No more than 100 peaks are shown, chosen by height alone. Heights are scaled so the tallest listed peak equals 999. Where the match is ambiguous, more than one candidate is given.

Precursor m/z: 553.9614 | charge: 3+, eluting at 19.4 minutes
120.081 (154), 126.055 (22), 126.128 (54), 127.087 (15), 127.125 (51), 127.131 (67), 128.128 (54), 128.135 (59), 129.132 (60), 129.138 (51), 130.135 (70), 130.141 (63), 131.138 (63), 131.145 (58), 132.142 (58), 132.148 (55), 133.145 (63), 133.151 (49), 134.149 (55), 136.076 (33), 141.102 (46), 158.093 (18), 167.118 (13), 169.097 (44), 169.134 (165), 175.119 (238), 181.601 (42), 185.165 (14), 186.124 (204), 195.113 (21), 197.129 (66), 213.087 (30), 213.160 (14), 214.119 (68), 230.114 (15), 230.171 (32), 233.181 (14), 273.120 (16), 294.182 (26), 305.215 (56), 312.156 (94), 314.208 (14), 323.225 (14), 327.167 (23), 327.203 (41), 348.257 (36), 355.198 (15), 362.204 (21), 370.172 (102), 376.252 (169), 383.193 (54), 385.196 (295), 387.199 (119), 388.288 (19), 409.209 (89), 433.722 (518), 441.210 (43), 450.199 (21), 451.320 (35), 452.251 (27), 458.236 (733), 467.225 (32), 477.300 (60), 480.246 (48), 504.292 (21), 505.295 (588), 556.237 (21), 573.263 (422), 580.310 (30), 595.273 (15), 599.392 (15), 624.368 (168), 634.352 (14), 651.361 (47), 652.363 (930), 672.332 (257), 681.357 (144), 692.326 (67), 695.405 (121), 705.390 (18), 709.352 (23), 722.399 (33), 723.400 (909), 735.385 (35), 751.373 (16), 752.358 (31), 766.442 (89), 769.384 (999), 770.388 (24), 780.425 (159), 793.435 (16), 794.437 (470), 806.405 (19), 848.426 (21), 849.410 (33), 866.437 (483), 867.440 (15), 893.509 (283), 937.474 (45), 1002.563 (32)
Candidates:
* [TMTpro]-AEFAAPPVDAPDR, almost certain, 99%
Molecular formula: C68[13C]7H115N17[15N]2O23
Calculated mass: 1658.8589 Da
Error: +2.1 ppm
Bonds covered: 11 of 12
Source protein: Exosome complex component RRP43 (Exosc8, Q9D753)
Position in protein: 64-76
Protein's organism: Mus musculus
Stretches of unproven order: P11-D12
Peak identities:
175.119 y1 +R
387.199 y3 +PD
458.236 y4 +A
573.263 y5 +D
672.332 y6 +V
769.384 y7 +P
385.196 y7^2+
866.437 y8 +P
433.722 y8^2+
937.474 y9 +A
376.252 b1 +[TMTpro]-A
505.295 b2 +E
652.363 b3 +F
723.400 b4 +A
794.437 b5 +A
158.093 y1-17
273.120 y2-17
370.172 y3-17
441.210 y4-17
556.237 y5-17
751.373 y7-18
752.358 y7-17
848.426 y8-18
849.410 y8-17
634.352 b3-18
705.390 b4-18
348.257 a1
477.300 a2
624.368 a3
695.405 a4
766.442 a5
141.102 int(AP-28)
167.118 int(PP-28)
169.097 int(AP)
169.134 int(PV-28)
195.113 int(PP)
197.129 int(PV)
213.087 int(PD)
294.182 int(PPV)
312.156 int(PVD)
383.193 int(PVDA)
409.209 int(PPVD)
480.246 int(PPVDA)
595.273 int(PVDAPD)
120.081 imm(F)
305.215 tag ion
126.128 reporter
127.125 reporter
127.131 reporter
128.128 reporter
128.135 reporter
129.132 reporter
129.138 reporter
130.135 reporter
130.141 reporter
131.138 reporter
131.145 reporter
132.142 reporter
132.148 reporter
133.145 reporter
133.151 reporter
134.149 reporter
770.388 y7 isotope
867.440 y8 isotope

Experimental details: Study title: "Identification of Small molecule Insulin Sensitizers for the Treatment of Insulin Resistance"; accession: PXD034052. Sample from Mus musculus. Sample details: multiplex: pooled TMTpro-16plex channels of mixed experimental conditions. The digesting enzyme was trypsin. Acquired on Orbitrap Eclipse with HCD.